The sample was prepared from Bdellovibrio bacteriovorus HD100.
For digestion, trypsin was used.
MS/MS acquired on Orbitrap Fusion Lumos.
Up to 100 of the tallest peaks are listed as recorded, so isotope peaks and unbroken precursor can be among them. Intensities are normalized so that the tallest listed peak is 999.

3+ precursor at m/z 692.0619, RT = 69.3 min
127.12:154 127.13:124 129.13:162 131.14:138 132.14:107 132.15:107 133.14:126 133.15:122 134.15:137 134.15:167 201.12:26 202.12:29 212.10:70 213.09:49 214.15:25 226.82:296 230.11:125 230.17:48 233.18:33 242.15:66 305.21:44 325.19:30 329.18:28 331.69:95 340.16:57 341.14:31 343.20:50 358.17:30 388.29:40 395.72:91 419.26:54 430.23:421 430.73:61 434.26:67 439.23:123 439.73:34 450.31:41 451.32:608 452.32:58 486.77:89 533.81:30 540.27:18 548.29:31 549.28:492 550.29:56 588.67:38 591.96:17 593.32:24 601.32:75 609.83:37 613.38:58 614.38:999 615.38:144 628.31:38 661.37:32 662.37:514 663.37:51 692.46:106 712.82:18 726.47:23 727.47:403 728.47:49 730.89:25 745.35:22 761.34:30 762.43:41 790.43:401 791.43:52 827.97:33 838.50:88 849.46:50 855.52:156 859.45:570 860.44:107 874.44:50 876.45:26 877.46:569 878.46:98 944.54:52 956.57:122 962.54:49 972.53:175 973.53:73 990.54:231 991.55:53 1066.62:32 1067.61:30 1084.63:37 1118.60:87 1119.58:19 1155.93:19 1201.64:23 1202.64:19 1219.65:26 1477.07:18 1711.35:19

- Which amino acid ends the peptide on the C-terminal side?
  Lysine (K)

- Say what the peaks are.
  451.32  y1
614.38  y2
727.47  y3
855.52  y4
956.57  y5
1084.63  y6
434.26  b1
549.28  b2
662.37  b3
790.43  b4
877.46  b5
990.54  b6
1118.60  b7
1219.65  b8
838.50  y4-NH3
1066.62  y6-H2O
533.81  y6-H2O²⁺
859.45  b5-H2O
972.53  b6-H2O
1201.64  b8-H2O
762.43  a4
849.46  a5
962.54  a6
201.12  int(SI)
202.12  int(QT-CO)
212.10  int(QT-H2O)
214.15  int(IQ-CO)
230.11  int(QT)
242.15  int(IQ)
325.19  int(IQT-H2O)
329.18  int(IQS)
340.16  int(QTQ-H2O)
343.20  int(IQT)
358.17  int(QTQ)
430.23  int(SIQT)
305.21  tag ion
127.12  reporter ion
127.13  reporter ion
129.13  reporter ion
131.14  reporter ion
132.14  reporter ion
132.15  reporter ion
133.14  reporter ion
133.15  reporter ion
134.15  reporter ion
134.15  reporter ion
452.32  y1+i
550.29  b2+i
615.38  y2+i
663.37  b3+i
728.47  y3+i
791.43  b4+i
860.44  b5-H2O+i
878.46  b5+i
991.55  b6+i
1067.61  y6-H2O+i
1202.64  b8-H2O+i

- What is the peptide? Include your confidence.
  [+304.2071]-EDIQSIQTQLYK[+304.2071] (prob. 99%)

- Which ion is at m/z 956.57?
  m/z 956.57 is labelled y5, which refers to the last 5 residues (TQLYK), charge 1+.